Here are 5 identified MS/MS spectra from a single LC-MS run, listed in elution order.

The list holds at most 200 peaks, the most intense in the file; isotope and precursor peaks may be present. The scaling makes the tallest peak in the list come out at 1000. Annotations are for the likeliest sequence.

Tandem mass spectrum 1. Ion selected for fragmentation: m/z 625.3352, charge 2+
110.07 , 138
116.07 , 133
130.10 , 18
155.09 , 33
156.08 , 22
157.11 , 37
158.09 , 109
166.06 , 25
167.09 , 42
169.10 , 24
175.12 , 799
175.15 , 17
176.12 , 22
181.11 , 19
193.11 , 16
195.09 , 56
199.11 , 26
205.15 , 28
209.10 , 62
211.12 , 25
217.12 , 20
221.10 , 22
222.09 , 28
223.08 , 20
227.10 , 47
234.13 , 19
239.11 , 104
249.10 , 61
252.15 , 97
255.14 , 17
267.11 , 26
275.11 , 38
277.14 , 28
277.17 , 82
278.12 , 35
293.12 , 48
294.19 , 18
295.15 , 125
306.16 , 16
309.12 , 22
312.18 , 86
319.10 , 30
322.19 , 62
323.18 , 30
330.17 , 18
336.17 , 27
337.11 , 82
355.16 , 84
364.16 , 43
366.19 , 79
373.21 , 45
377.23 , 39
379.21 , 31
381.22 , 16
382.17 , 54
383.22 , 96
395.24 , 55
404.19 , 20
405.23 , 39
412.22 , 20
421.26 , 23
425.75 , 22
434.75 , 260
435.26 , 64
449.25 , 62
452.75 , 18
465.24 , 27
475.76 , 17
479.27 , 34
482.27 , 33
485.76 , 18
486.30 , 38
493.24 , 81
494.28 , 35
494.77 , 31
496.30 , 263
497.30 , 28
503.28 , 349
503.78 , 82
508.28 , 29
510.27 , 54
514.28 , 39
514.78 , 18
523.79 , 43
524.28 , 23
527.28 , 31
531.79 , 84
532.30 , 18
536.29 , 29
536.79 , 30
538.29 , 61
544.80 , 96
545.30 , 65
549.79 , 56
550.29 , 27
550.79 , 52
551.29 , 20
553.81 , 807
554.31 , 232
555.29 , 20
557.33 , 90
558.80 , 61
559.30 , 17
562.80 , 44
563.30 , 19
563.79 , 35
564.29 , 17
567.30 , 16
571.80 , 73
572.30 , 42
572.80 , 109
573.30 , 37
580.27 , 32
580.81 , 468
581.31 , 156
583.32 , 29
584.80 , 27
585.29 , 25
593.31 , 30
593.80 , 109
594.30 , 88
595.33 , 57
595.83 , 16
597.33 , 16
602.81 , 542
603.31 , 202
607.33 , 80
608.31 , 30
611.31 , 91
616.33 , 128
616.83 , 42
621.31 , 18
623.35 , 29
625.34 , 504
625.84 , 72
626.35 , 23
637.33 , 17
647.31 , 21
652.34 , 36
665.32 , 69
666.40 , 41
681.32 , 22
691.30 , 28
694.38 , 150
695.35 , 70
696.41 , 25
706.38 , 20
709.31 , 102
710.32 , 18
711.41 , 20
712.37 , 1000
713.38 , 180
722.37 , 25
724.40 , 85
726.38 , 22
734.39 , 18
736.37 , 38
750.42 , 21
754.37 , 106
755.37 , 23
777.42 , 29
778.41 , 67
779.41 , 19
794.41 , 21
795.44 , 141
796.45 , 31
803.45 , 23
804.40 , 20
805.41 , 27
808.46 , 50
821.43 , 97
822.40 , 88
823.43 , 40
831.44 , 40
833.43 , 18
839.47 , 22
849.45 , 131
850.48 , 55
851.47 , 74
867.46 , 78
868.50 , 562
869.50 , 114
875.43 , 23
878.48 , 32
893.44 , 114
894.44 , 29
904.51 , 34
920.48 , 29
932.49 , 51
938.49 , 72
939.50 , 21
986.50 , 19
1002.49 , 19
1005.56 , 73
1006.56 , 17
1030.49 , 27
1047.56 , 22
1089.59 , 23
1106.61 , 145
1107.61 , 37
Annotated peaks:
175.12,y1
312.18,y2
383.22,y3
496.30,y4
712.37,y6
868.50,y7
434.75,y7(2+)
1005.56,y8
503.28,y8(2+)
1106.61,y9
553.81,y9(2+)
382.17,b3
754.37,b6
867.46,b7
938.49,b8
157.11,y1-H2O
158.09,y1-NH3
295.15,y2-NH3
366.19,y3-NH3
479.27,y4-NH3
695.35,y6-NH3
851.47,y7-NH3
425.75,y7-H2O(2+)
494.28,y8-H2O(2+)
494.77,y8-NH3(2+)
1089.59,y9-NH3
544.80,y9-H2O(2+)
227.10,b2-H2O
364.16,b3-H2O
607.33,b5-H2O
608.31,b5-NH3
736.37,b6-H2O
849.45,b7-H2O
920.48,b8-H2O
116.07,a1
217.12,a2
726.38,a6
839.47,a7
616.33,prec-H2O(2+)
625.34,prec(2+)
181.11,int(AH-CO)
209.10,int(AH)
211.12,int(TH-CO)
221.10,int(TH-H2O)
239.11,int(TH)
294.19,int(HK[+28.0313])
322.19,int(IAH)
330.17,int(SEI)
373.21,int(K[+28.0313]SE)
377.23,int(THK[+28.0313]-H2O)
381.22,int(HK[+28.0313]S)
395.24,int(THK[+28.0313])
482.27,int(THK[+28.0313]S)
486.30,int(K[+28.0313]SEI)
510.27,int(HK[+28.0313]SE)
110.07,imm. H
176.12,y1 13C
435.26,y7(2+) 13C
497.30,y4 13C
503.78,y8(2+) 13C
554.31,y9(2+) 13C
616.83,prec-H2O(2+) 13C
625.84,prec(2+) 13C
713.38,y6 13C
755.37,b6 13C
869.50,y7 13C
939.50,b8 13C
1006.56,y8 13C
1107.61,y9 13C
Sequence: [+28.0313]-DTHK[+28.0313]SEIAHR - probable

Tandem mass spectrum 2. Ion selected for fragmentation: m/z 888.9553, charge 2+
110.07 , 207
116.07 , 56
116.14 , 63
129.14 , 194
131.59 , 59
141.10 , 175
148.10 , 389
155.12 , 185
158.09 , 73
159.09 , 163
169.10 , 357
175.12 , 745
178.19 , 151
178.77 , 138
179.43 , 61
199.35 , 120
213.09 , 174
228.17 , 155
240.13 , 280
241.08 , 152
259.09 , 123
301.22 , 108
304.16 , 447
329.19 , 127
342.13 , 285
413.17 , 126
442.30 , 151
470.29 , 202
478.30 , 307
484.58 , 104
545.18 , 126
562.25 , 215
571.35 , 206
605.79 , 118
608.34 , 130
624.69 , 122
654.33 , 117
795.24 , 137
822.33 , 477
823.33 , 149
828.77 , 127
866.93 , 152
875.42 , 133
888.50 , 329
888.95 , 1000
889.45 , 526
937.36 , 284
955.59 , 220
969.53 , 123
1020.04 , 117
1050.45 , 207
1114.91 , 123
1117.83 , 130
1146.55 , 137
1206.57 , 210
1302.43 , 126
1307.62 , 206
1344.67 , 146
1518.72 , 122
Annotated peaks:
175.12,y1
304.16,y2
562.25,y4
822.33,y6
937.36,y7
1050.45,y8
1206.57,y9
1307.62,y10
228.17,b2
470.29,b4
571.35,b5
955.59,b8
478.30,b8(2+)
608.34,b10(2+)
158.09,y1-NH3
129.14,a1
442.30,a4
888.95,prec(2+)
823.33,y6 13C
889.45,prec(2+) 13C
Sequence: [+28.0313]-KALETK[+28.0313]LDMEEEER - probable

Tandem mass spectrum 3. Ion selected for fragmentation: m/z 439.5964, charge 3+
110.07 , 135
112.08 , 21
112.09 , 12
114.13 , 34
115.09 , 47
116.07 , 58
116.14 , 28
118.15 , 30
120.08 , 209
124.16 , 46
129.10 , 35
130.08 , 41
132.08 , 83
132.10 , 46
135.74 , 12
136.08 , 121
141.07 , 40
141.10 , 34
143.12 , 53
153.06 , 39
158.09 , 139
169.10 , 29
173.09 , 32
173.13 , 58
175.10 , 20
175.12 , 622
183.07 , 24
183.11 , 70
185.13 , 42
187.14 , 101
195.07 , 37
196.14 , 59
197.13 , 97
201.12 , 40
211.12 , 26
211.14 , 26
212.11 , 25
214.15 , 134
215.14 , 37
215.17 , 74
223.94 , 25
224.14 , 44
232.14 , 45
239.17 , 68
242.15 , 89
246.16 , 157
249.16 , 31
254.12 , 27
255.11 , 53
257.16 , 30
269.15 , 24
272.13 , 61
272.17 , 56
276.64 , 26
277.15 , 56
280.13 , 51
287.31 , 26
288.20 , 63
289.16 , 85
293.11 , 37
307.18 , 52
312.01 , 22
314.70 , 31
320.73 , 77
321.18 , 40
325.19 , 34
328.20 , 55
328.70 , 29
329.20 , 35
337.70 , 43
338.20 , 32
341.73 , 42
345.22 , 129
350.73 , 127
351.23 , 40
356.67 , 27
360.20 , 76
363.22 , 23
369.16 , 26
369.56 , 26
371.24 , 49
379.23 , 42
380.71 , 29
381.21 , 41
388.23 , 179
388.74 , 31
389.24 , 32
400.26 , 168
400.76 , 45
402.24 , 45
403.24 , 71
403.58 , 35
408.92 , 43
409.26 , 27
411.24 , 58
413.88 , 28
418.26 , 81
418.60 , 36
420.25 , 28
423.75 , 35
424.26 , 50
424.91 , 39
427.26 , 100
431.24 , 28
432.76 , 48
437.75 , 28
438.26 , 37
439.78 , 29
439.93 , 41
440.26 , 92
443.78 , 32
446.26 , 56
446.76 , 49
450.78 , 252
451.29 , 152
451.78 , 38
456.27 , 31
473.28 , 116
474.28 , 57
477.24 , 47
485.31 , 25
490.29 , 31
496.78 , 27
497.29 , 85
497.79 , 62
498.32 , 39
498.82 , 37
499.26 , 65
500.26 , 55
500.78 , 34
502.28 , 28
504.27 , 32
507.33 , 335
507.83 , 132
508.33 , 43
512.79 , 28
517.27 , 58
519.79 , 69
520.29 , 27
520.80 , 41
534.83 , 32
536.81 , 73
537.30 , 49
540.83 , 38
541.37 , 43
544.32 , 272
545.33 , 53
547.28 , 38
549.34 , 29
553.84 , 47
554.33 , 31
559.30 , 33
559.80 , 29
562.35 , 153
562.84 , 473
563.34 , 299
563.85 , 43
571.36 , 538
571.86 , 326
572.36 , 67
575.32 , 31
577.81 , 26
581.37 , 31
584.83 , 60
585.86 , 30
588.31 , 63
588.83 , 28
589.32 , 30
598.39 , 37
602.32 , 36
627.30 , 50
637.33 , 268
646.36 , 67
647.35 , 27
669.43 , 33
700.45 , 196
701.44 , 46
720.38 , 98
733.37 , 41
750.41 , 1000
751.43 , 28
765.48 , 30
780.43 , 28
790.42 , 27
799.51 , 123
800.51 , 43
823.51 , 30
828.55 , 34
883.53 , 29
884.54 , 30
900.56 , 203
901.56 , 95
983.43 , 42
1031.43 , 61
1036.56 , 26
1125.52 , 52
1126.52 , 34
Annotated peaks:
175.12,y1
232.14,y2
360.20,y3
473.28,y4
544.32,y5
700.45,y6
350.73,y6(2+)
799.51,y7
400.26,y7(2+)
900.56,y8
450.78,y8(2+)
507.33,y9(2+)
571.36,y10(2+)
158.09,y1-NH3
883.53,y8-NH3
498.32,y9-H2O(2+)
562.35,y10-H2O(2+)
562.84,y10-NH3(2+)
418.26,prec-CH4SO(3+)
400.76,y7(2+) 13C
418.60,prec-CH4SO(3+) 13C
451.29,y8(2+) 13C
498.82,y9-H2O(2+) 13C
507.83,y9(2+) 13C
545.33,y5 13C
563.34,y10-NH3(2+) 13C
563.85,y10-NH3(2+) 13C2
571.86,y10(2+) 13C
572.36,y10(2+) 13C2
701.44,y6 13C
800.51,y7 13C
901.56,y8 13C
Sequence: [+28.0313]-M[+15.9949]QLTVK[+28.0313]ALQGR - probable

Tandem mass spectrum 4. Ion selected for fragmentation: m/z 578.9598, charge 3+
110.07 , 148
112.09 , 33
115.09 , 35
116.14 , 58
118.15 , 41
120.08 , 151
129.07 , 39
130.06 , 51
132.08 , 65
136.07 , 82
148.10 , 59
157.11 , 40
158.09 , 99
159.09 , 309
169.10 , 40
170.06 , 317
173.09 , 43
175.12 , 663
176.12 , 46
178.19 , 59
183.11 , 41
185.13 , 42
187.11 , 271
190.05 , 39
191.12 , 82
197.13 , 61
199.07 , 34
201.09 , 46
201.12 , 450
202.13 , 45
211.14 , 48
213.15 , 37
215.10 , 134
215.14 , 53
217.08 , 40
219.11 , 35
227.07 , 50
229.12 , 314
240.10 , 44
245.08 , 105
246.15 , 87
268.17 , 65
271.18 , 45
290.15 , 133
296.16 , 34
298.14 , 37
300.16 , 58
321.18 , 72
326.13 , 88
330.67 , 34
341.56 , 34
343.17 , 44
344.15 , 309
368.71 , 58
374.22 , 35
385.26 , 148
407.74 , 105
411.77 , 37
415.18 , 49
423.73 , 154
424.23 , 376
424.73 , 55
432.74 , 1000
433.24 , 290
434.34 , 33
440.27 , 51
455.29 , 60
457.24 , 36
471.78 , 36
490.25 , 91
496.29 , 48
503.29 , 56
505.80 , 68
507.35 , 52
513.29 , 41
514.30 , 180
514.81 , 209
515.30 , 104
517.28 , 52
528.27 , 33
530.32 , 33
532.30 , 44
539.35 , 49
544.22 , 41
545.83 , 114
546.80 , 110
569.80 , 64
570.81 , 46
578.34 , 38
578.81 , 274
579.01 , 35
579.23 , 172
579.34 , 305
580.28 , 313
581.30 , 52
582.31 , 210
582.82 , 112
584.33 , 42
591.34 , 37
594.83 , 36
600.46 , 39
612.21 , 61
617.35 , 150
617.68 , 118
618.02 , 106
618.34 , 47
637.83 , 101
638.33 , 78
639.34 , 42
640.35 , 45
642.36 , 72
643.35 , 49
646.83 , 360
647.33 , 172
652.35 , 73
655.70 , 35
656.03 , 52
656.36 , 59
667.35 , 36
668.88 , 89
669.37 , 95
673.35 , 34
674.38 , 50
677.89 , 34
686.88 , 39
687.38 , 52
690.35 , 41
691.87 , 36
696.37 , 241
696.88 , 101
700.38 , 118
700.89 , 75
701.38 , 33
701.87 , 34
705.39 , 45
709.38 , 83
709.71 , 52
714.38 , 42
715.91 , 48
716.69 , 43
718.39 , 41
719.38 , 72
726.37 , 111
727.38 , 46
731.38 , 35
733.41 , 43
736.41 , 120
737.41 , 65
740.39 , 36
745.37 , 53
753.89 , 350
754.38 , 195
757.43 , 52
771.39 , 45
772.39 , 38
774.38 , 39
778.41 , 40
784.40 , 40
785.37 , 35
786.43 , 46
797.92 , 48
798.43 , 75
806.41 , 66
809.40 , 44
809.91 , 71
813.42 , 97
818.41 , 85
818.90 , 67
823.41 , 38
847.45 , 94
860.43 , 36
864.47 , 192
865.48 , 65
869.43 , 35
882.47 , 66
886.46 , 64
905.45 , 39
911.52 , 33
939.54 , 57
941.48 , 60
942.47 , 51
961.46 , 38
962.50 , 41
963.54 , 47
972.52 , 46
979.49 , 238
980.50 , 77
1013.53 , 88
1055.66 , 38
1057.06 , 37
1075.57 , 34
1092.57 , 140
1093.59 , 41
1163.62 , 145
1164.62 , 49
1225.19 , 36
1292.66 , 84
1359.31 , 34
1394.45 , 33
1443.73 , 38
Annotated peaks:
175.12,y1
246.15,y2
736.41,y6
368.71,y6(2+)
864.47,y7
432.74,y7(2+)
979.49,y8
490.25,y8(2+)
1092.57,y9
546.80,y9(2+)
1163.62,y10
582.31,y10(2+)
1292.66,y11
646.83,y11(2+)
696.37,y12(2+)
753.89,y13(2+)
818.41,y14(2+)
229.12,b2
344.15,b3
745.37,b13(2+)
157.11,y1-H2O
158.09,y1-NH3
343.17,y3-NH3
719.38,y6-NH3
847.45,y7-NH3
424.23,y7-NH3(2+)
1075.57,y9-NH3
637.83,y11-H2O(2+)
809.40,y14-H2O(2+)
326.13,b3-H2O
201.12,a2
173.09,int(EA-CO)
185.13,int(AL)
187.11,int(DV-CO)
201.09,int(EA)
215.10,int(DV)
217.08,int(ED-CO)
227.07,int(ED-H2O)
245.08,int(ED)
300.16,int(VEA)
457.24,int(DQK[+28.0313]G)
112.09,imm. R-NH3
136.07,imm. Y
176.12,y1 13C
202.13,a2 13C
424.73,y7-NH3(2+) 13C
433.24,y7(2+) 13C
582.82,y10(2+) 13C
638.33,y11-H2O(2+) 13C
647.33,y11(2+) 13C
737.41,y6 13C
754.38,y13(2+) 13C
865.48,y7 13C
980.50,y8 13C
1164.62,y10 13C
Sequence: VEDVEALDQK[+28.0313]GYNAR - probable

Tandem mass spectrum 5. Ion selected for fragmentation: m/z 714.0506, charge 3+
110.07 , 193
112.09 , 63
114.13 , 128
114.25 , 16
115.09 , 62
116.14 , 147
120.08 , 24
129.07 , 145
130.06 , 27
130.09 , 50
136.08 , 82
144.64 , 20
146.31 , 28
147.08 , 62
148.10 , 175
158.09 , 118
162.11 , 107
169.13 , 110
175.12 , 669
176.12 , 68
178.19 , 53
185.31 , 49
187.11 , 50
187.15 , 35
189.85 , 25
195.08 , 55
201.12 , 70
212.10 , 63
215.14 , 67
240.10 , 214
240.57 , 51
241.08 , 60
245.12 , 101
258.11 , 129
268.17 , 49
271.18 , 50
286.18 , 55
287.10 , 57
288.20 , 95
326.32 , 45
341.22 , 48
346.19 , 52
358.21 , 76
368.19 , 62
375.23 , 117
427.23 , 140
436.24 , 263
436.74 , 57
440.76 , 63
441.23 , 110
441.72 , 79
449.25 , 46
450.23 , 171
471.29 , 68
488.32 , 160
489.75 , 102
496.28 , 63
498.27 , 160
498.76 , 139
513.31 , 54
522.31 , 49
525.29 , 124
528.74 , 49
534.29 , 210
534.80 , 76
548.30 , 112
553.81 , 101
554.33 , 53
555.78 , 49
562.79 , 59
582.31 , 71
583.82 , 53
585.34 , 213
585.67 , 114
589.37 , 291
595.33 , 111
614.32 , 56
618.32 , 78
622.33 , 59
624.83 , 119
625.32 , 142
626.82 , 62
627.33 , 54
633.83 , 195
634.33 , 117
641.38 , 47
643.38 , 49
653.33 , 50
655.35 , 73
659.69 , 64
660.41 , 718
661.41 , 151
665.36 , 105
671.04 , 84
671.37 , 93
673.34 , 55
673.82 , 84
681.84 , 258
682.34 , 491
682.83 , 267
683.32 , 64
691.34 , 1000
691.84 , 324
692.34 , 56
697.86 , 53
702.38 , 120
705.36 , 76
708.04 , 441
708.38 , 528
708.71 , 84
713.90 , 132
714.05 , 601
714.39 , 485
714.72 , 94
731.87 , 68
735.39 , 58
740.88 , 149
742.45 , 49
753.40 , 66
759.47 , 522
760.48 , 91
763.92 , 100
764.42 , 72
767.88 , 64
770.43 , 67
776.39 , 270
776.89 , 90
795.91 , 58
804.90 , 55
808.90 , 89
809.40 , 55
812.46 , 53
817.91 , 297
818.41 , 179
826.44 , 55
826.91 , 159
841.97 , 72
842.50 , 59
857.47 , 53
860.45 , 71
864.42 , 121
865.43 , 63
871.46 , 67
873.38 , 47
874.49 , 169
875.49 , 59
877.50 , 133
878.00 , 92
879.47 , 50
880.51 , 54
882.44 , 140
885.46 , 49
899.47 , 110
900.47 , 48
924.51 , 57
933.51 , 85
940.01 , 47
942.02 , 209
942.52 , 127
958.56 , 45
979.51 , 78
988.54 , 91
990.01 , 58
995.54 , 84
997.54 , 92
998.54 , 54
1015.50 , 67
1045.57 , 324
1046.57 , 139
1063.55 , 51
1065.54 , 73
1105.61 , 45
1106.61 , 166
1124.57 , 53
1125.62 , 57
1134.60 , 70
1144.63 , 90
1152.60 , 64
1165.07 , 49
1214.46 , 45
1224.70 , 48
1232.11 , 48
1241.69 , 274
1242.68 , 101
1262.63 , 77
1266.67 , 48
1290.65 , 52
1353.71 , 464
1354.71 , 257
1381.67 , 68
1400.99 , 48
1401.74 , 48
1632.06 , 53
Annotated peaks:
175.12,y1
375.23,y3
488.32,y4
589.37,y5
660.41,y6
759.47,y7
874.49,y8
988.54,y9
1045.57,y10
1144.63,y11
1241.69,y12
763.92,y14(2+)
841.97,y15(2+)
877.50,y16(2+)
585.34,y16(3+)
942.02,y17(2+)
671.04,y18(3+)
258.11,b2
614.32,b5
770.43,b6
899.47,b7
450.23,b7(2+)
498.76,b8(2+)
548.30,b9(2+)
1152.60,b10
633.83,b11(2+)
1381.67,b12
691.34,b12(2+)
740.88,b13(2+)
776.39,b14(2+)
826.91,b15(2+)
940.01,b17(2+)
158.09,y1-NH3
245.12,y2-NH3
358.21,y3-NH3
471.29,y4-NH3
286.18,y5-H2O(2+)
643.38,y6-NH3
742.45,y7-NH3
857.47,y8-NH3
1353.71,y13-NH3
933.51,y17-NH3(2+)
997.54,y18-NH3(2+)
240.10,b2-H2O
241.08,b2-NH3
753.40,b6-NH3
882.44,b7-NH3
441.23,b7-H2O(2+)
489.75,b8-H2O(2+)
1134.60,b10-H2O
624.83,b11-H2O(2+)
625.32,b11-NH3(2+)
682.34,b12-H2O(2+)
731.87,b13-H2O(2+)
767.88,b14-NH3(2+)
817.91,b15-H2O(2+)
871.46,a7
708.04,prec-H2O(3+)
714.05,prec(3+)
187.15,int(TI-CO)
201.12,int(LS)
215.14,int(TI)
287.10,int(GND)
368.19,int(PVGN)
112.09,imm. R-NH3
176.12,y1 13C
585.67,y16(3+) 13C
634.33,b11(2+) 13C
661.41,y6 13C
671.37,y18(3+) 13C
691.84,b12(2+) 13C
692.34,b12(2+) 13C2
708.38,prec-H2O(3+) 13C
708.71,prec-H2O(3+) 13C2
714.39,prec(3+) 13C
714.72,prec(3+) 13C2
760.48,y7 13C
764.42,y14(2+) 13C
776.89,b14(2+) 13C
818.41,b15-H2O(2+) 13C
875.49,y8 13C
878.00,y16(2+) 13C
900.47,b7 13C
942.52,y17(2+) 13C
1046.57,y10 13C
1242.68,y12 13C
1354.71,y13-NH3 13C
Sequence: EQEAK[+28.0313]REPVGNDVATILSR - probable

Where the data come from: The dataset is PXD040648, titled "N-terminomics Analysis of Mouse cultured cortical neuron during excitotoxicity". Organism(s): Mus musculus. The peptides come from proteins digested with trypsin. MS2 spectra: HCD, acquired on LTQ Orbitrap.